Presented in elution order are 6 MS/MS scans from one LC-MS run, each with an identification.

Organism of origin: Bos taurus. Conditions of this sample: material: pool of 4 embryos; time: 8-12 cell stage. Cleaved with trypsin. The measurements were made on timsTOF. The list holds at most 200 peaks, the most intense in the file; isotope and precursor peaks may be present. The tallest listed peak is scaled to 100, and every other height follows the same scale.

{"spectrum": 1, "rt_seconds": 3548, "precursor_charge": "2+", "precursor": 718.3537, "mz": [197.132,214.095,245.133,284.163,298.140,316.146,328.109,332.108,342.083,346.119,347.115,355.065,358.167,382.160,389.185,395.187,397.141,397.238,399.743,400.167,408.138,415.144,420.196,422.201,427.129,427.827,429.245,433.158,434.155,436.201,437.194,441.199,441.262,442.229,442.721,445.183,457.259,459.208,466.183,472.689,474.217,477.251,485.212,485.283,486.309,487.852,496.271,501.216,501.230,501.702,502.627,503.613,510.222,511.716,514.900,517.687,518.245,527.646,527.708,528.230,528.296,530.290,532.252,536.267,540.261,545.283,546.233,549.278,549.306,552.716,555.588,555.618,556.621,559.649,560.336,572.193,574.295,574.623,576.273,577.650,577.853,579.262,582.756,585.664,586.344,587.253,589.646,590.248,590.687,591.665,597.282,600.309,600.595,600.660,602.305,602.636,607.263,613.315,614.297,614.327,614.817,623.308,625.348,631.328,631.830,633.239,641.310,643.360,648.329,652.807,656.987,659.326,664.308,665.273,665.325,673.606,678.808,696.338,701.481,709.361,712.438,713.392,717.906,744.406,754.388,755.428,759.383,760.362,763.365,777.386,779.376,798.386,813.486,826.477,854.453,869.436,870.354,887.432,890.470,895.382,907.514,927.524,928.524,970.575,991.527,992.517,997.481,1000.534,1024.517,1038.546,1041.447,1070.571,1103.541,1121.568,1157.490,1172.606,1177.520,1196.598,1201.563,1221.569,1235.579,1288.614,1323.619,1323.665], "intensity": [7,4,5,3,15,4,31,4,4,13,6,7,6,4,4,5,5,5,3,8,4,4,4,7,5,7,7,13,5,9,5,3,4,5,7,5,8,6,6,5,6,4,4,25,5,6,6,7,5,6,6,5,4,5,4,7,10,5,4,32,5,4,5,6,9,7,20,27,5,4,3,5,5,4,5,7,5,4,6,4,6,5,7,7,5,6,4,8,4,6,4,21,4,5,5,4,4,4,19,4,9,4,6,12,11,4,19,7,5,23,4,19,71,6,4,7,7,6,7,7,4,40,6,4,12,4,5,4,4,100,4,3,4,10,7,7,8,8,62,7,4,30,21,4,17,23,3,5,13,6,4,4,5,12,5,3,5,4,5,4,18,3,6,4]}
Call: LSDETLLDIM[Oxidation]NR
Confidence: 99%
Formula: C59H102N16O23S
Cleavages seen: 8 of 11
Source protein: Hexokinase-1 (HK1, P27595)
Protein positions: 31-42
Neutral mass: 1434.693 Da
Labelled peaks:
436.201	y3
549.278	y4
664.308	y5
777.386	y6
890.470	y7
991.527	y8
496.271	y8^2
1235.579	y10
316.146	b3
546.233	b5
659.326	b6
887.432	b8
1000.534	b9
485.283	y4-64
532.252	y4-17
600.309	y5-64
713.392	y6-64
759.383	y6-18
760.362	y6-17
826.477	y7-64
927.524	y8-64
1103.541	y9-17
652.807	y11-18^2
298.140	b3-18
528.230	b5-18
641.310	b6-18
754.388	b7-18
869.436	b8-18
518.245	a5
631.328	a6
709.361	parent-18^2
332.108	internal SDE
433.158	internal SDET
459.208	internal DETL
928.524	y8-64 M+1

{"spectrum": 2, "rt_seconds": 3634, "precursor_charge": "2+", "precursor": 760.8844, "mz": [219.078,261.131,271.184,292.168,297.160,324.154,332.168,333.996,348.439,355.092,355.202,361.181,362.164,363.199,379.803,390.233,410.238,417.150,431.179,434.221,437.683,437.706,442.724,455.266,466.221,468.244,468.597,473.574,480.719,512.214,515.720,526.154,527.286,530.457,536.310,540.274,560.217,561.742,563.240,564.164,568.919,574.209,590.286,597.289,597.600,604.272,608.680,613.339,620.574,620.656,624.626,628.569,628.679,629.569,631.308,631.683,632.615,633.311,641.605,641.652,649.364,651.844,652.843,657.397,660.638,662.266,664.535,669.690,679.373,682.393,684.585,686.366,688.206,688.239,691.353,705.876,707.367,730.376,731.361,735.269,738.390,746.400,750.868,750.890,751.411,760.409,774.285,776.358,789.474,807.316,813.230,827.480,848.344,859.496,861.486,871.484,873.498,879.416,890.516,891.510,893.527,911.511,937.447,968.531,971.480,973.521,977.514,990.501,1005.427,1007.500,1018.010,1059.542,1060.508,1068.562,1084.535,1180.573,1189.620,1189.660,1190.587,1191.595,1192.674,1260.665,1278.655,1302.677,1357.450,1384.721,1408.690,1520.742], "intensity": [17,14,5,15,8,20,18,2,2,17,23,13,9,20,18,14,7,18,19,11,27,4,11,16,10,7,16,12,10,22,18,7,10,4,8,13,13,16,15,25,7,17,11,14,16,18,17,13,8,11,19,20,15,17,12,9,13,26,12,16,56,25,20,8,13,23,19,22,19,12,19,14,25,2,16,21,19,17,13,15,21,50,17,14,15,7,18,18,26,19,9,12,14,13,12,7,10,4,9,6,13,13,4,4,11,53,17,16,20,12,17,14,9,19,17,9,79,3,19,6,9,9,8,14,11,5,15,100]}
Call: M[Oxidation]AISEGGLLTDEIR
Confidence: 90%
Formula: C63H109N17O24S
Cleavages seen: 6 of 13
Source protein: TBC1 domain family member 20 (TBC1D20, Q2T9Q1)
Protein positions: 53-66
Neutral mass: 1519.754 Da
Labelled peaks:
633.311	y5
746.400	y6
859.496	y7
973.521	y9
1189.620	y11
1302.677	y12
651.844	y12^2
219.078	b2
332.168	b3
662.266	b7
1084.535	y10-18
971.480	b10-18

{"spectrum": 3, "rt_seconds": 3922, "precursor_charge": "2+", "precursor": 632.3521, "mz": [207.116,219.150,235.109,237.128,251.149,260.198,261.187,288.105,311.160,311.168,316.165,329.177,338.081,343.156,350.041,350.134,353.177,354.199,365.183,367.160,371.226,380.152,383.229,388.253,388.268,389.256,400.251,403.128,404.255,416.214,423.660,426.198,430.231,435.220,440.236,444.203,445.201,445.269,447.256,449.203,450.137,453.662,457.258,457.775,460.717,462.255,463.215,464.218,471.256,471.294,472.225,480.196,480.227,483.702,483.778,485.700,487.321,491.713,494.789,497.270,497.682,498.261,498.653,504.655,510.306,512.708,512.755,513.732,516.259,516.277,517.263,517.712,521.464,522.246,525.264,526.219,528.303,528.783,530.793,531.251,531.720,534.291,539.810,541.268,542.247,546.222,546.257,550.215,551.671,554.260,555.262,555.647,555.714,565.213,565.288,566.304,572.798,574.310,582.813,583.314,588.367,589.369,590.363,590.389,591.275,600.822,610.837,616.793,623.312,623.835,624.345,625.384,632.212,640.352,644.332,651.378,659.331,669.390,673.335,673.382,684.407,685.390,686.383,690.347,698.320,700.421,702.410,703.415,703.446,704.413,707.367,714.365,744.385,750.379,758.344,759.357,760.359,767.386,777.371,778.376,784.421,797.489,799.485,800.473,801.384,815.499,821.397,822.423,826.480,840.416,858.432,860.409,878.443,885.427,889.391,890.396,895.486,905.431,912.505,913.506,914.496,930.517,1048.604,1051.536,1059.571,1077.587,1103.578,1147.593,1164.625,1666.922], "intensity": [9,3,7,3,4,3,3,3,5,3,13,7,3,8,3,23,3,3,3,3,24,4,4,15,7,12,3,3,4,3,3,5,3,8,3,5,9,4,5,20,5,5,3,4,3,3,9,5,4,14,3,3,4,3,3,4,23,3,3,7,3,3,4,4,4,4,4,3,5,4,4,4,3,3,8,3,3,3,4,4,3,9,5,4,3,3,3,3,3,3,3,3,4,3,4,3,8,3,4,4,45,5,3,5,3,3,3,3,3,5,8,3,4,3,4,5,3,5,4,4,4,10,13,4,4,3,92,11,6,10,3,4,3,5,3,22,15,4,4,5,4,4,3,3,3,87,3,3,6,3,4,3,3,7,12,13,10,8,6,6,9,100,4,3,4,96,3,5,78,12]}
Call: VSFDLNTVQIK
Confidence: 99%
Formula: C57H94N14O18
Cleavages seen: 9 of 10
Source protein: Next to BRCA1 gene 1 protein (NBR1, A6QQS9)
Protein positions: 37-47
Neutral mass: 1262.690 Da
Labelled peaks:
260.198	y2
388.253	y3
487.321	y4
588.367	y5
702.410	y6
815.499	y7
930.517	y8
1077.587	y9
1164.625	y10
582.813	y10^2
449.203	b4
777.371	b7
371.226	y3-17
684.407	y6-18
685.390	y6-17
797.489	y7-18
912.505	y8-18
457.258	y8-17^2
1059.571	y9-18
530.793	y9-17^2
1147.593	y10-17
316.165	b3-18
759.357	b7-18
858.432	b8-18
623.835	parent-17^2
343.156	internal DLN
350.134	internal SFD
444.203	internal DLNT
463.215	internal SFDL
464.218	internal SFDL M+1
583.314	y10^2 M+1
589.369	y5 M+1
703.415	y6 M+1
760.359	b7-18 M+1
913.506	y8-18 M+1

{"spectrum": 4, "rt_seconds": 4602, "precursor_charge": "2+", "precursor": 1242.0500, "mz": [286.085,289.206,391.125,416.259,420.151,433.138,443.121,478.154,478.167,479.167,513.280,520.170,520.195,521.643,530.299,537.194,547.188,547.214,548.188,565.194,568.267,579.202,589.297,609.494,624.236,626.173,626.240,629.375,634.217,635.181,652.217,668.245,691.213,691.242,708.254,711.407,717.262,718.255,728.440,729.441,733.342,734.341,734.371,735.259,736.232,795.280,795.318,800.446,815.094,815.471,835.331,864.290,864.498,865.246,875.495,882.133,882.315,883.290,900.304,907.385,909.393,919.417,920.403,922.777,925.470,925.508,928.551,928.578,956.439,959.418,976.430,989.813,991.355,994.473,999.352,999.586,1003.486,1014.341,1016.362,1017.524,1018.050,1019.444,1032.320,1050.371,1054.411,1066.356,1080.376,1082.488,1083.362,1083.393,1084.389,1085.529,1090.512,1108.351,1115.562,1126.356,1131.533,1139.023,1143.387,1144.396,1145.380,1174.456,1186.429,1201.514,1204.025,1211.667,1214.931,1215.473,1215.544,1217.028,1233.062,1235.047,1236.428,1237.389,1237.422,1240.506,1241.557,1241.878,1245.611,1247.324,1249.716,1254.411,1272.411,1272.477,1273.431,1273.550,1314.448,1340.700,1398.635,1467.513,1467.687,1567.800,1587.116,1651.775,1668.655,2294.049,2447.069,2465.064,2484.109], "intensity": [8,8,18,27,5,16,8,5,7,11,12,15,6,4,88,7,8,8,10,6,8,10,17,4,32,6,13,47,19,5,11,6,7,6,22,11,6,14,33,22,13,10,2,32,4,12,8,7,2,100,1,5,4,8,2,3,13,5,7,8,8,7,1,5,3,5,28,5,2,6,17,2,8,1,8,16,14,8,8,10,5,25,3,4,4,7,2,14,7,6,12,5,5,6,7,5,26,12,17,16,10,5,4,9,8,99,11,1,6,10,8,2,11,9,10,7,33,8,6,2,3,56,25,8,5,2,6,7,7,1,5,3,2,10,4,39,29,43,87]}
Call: [Acetyl]-M[Oxidation]NSSSSTM[Oxidation]NEEPDALSVVNQLR
Confidence: 99%
Formula: C98H163N29O42S2
Cleavages seen: 17 of 21
Source protein: Armadillo repeat-containing protein 1 (ARMC1, Q3ZBE1)
Protein positions: 1-22
Neutral mass: 2482.085 Da
Labelled peaks:
416.259	y3
530.299	y4
629.375	y5
728.440	y6
815.471	y7
928.551	y8
999.586	y9
1211.667	y11
1340.700	y12
1003.486	y18^2
1090.512	y20^2
2294.049	y21
391.125	b3
478.154	b4
565.194	b5
652.217	b6
900.304	b8
1014.341	b9
1143.387	b10
1272.411	b11
1668.655	b15
513.280	y4-17
711.407	y6-17
994.473	y18-18^2
1139.023	y21-17^2
286.085	b2-18
547.188	b5-18
634.217	b6-18
735.259	b7-18
736.232	b7-17
883.290	b8-17
1126.356	b10-17
1254.411	b11-18
537.194	a5
1233.062	parent-18^2
520.170	internal M[Oxidation]NEE
729.441	y6 M+1
1144.396	b10 M+1

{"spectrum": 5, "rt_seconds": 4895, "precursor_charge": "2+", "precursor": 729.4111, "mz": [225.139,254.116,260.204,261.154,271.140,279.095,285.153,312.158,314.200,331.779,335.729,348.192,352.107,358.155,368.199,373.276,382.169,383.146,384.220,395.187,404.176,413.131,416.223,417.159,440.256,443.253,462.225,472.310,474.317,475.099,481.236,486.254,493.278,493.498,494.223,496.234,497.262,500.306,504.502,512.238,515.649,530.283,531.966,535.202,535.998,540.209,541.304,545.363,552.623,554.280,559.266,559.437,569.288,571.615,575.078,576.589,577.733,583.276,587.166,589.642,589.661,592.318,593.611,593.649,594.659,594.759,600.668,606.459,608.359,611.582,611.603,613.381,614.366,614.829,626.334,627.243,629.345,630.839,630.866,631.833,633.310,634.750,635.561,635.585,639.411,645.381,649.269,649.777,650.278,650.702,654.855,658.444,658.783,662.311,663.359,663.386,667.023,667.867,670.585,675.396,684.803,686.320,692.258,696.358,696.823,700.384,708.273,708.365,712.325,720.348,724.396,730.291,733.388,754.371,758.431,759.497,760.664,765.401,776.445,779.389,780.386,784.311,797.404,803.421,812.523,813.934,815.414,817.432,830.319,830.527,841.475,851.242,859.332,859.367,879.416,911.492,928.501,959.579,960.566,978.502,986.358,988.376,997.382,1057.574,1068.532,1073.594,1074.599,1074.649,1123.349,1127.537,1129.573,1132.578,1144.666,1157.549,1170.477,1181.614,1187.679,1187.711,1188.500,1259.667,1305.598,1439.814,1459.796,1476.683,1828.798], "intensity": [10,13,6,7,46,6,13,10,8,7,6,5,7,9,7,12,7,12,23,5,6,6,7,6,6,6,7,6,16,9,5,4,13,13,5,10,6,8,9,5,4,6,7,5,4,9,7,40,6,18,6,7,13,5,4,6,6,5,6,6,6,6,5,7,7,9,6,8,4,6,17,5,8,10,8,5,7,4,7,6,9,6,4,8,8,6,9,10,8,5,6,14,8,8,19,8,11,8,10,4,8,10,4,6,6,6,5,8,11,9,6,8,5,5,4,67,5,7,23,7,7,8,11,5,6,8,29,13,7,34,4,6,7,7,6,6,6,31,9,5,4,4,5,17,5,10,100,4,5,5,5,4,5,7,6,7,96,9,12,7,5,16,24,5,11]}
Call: NGVLDEATIATILK
Confidence: 99%
Formula: C64H112N16O22
Cleavages seen: 9 of 13
Source protein: Serine/threonine-protein kinase OSR1 (OXSR1, F1MYV9)
Protein positions: 115-128
Neutral mass: 1456.808 Da
Labelled peaks:
373.276	y3
474.317	y4
545.363	y5
658.444	y6
759.497	y7
830.527	y8
959.579	y9
1074.599	y10
1187.679	y11
271.140	b3
384.220	b4
812.523	y8-18
1057.574	y10-17
663.386	y13-18^2
254.116	b3-17
481.236	b5-18
1068.532	b11-17
1181.614	b12-17
358.155	internal LDE
417.159	internal DEAT

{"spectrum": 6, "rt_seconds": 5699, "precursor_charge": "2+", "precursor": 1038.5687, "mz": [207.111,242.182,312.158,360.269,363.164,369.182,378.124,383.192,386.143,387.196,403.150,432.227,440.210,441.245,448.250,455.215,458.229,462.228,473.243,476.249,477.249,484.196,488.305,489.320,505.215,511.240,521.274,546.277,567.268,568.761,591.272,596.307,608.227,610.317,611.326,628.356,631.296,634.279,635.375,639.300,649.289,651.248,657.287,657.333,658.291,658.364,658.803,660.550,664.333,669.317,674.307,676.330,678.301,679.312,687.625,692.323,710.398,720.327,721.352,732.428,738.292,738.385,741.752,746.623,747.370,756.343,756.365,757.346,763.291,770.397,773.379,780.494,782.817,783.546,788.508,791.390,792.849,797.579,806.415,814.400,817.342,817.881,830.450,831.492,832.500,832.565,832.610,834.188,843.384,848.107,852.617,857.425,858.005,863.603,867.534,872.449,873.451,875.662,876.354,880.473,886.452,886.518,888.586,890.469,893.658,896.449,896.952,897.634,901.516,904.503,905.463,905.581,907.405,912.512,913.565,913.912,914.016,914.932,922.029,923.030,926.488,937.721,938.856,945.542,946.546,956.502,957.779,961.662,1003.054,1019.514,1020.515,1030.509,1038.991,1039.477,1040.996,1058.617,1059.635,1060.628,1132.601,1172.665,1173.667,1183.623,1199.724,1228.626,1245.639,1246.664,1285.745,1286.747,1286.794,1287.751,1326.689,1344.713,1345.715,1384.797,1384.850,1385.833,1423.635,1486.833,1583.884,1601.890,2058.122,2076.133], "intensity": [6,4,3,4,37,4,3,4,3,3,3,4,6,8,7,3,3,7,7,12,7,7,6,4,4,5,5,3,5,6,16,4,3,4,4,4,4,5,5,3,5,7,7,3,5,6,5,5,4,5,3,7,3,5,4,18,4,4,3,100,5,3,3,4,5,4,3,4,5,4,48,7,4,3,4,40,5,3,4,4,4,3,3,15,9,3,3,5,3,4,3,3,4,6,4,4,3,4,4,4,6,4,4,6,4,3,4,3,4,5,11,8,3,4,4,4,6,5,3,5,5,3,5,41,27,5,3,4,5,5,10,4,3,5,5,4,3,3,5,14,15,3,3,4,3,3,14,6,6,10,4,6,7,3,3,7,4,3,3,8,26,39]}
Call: AYQIDTVINLNVPFEVIK
Confidence: 99%
Formula: C97H154N22O28
Cleavages seen: 13 of 17
Source protein: GTP:AMP phosphotransferase AK3, mitochondrial (AK3, P08760)
Protein positions: 105-122
Neutral mass: 2075.123 Da
Labelled peaks:
488.305	y4
635.375	y5
732.428	y6
831.492	y7
945.542	y8
1058.617	y9
1172.665	y10
1285.745	y11
1003.054	y17^2
363.164	b3
476.249	b4
591.272	b5
692.323	b6
791.390	b7
1245.639	b11
1344.713	b12
912.512	y16-18^2
674.307	b6-18
773.379	b7-18
1228.626	b11-17
1326.689	b12-18
207.111	a2
664.333	a6
2076.133	parent
441.245	internal NLNV
477.249	b4 M+1
832.500	y7 M+1
946.546	y8 M+1
1173.667	y10 M+1
1286.747	y11 M+1
1287.751	y11 M+2
1345.715	b12 M+1